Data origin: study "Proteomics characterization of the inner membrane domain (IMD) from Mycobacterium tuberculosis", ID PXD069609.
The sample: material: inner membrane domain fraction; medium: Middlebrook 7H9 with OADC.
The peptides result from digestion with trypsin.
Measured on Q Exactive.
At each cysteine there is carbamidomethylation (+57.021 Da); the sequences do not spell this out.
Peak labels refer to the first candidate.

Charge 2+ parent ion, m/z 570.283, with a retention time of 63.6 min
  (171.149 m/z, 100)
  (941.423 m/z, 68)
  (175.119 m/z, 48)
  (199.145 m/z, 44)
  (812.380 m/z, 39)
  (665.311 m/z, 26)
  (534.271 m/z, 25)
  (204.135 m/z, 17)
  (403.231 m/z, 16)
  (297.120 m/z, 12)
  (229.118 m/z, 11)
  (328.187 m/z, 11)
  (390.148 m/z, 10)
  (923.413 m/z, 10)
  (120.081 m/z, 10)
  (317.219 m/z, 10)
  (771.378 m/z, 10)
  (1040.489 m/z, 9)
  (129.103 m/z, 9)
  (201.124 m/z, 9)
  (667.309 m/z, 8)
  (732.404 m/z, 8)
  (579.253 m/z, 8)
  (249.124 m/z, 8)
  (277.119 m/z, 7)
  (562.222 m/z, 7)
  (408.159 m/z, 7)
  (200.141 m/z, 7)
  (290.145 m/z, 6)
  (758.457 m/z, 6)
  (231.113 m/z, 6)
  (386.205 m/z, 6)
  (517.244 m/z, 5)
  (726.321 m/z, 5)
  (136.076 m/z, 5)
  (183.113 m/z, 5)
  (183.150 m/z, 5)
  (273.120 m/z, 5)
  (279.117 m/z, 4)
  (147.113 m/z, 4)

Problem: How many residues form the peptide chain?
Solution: 9 amino acid residues.

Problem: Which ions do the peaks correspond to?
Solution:
175.119 → y1 +R
290.145 → y2 +D
403.231 → y3 +L
534.271 → y4 +M
665.311 → y5 +M
812.380 → y6 +F
941.423 → y7 +E
1040.489 → y8 +V
199.145 → b2 +VV
328.187 → b3 +E
273.120 → y2-NH3
386.205 → y3-NH3
517.244 → y4-NH3
923.413 → y7-H2O
171.149 → a2
201.124 → internal-VE-CO
229.118 → internal-VE
249.124 → internal-EF-CO
277.119 → internal-EF
279.117 → internal-FM
390.148 → internal-EFM-H2O
408.159 → internal-EFM
120.081 → immonium F

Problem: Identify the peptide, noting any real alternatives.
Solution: VVEFMMLDR (confident)